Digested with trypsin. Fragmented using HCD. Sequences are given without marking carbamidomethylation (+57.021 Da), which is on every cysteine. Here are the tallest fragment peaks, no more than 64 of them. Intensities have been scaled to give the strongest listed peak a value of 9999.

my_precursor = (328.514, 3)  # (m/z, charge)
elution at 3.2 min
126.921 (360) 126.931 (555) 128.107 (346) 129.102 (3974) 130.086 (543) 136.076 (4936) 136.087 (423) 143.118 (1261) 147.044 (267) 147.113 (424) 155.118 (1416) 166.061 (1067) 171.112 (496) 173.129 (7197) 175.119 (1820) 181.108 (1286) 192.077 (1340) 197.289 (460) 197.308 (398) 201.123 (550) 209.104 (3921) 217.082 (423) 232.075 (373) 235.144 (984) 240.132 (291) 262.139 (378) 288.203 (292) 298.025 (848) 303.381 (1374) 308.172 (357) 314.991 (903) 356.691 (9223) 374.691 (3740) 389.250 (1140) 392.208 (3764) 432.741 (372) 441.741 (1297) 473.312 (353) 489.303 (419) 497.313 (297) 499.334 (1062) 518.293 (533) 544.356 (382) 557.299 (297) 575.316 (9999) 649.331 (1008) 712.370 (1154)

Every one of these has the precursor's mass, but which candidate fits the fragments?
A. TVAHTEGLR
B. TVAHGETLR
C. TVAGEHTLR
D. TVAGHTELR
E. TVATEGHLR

Candidate B. Matched ions (b and y): 8 for A, 10 for B, 8 for C, 8 for D and 7 for E.

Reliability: almost certain
Ion assignments: 175.119 y(1); 288.203 y(2); 389.250 y(3); 518.293 y(4); 575.316 y(5); 712.370 y(6); 356.691 y(6)^2+; 392.208 y(7)^2+; 441.741 y(8)^2+; 201.123 b(2); 557.299 y(5)-18; 432.741 y(8)-18^2+; 173.129 a(2); 143.118 internal VA-28; 171.112 internal VA; 181.108 internal AH-28; 209.104 internal AH; 308.172 internal VAH